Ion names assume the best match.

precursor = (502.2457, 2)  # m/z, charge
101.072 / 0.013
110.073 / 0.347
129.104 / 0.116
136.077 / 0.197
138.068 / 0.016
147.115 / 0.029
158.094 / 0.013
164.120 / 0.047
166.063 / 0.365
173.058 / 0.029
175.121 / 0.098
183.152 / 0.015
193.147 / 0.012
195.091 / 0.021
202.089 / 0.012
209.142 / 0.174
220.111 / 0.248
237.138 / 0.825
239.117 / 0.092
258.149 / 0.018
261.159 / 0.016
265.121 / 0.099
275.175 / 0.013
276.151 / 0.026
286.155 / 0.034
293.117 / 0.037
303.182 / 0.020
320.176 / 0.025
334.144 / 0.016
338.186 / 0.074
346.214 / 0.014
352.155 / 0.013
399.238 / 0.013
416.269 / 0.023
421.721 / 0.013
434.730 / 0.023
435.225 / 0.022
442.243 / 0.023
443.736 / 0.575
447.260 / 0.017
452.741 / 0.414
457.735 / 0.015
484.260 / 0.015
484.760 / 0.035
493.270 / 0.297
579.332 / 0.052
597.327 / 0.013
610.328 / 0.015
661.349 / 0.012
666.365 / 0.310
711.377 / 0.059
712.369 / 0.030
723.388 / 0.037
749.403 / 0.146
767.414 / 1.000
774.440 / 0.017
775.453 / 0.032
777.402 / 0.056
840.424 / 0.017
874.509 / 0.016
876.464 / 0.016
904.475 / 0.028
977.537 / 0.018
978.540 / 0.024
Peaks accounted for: y1 +K 147.115 | y2 +Q 275.175 | y3 +A 346.214 | y4 +T 447.260 | y5 +Y 610.328 | y6 +T 711.377 | y7 +E 840.424 | b2 +YE 293.117 | y1-H2O 129.104 | y2-NH3 258.149 | a2 265.121 | immonium Q 101.072 | immonium Y 136.077
Candidate sequences:
#1 YETYTAQK, probability 0.90
Mods: none; Elemental formula: C45H66N10O16; Theoretical neutral mass: 1002.4658 Da; Bonds covered: 7 of 7; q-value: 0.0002; Source protein: Aldehyde-alcohol dehydrogenase (adhE, A0AB35G039); Location: 806-813; Organism: Leuconostoc gelidum; Order not shown by the fragments: none

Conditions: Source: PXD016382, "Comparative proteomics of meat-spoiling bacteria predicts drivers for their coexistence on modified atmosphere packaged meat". The sample: material: bacterial cells; medium: meat simulation medium; time: exponential growth phase. The protease here was trypsin. For these measurements the instrument was Q Exactive HF-X and fragmentation was done by HCD.